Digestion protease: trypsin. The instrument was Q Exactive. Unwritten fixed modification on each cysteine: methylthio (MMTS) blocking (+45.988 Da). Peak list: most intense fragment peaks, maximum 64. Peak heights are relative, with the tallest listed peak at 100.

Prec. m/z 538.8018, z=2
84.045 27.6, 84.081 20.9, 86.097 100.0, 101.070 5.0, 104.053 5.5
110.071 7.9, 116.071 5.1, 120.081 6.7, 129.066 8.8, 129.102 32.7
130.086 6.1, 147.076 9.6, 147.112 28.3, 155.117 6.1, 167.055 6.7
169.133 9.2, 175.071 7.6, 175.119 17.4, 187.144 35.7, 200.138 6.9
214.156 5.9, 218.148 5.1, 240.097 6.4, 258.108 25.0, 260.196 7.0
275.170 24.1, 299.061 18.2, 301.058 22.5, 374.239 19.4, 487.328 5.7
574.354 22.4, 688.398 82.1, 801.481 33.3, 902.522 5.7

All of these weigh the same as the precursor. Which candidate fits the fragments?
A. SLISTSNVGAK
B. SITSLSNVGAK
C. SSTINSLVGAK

C = SSTINSLVGAK. Matches (b and y ions) = 4 for A, 5 for B and 10 for C.

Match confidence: 99%
Peak identities:
| m/z | ion |
|---|---|
| 147.11 | y1 |
| 218.15 | y2 |
| 275.17 | y3 |
| 374.24 | y4 |
| 487.33 | y5 |
| 574.35 | y6 |
| 688.40 | y7 |
| 801.48 | y8 |
| 902.52 | y9 |
| 175.07 | b2 |
| 129.10 | y1-H2O |
| 130.09 | y1-NH3 |
| 200.14 | y2-H2O |
| 258.11 | b3-H2O |
| 147.08 | a2 |
| 101.07 | GA-CO internal |
| 129.07 | GA internal |
| 84.08 | imm. K-NH3 |
| 86.10 | imm. L/I |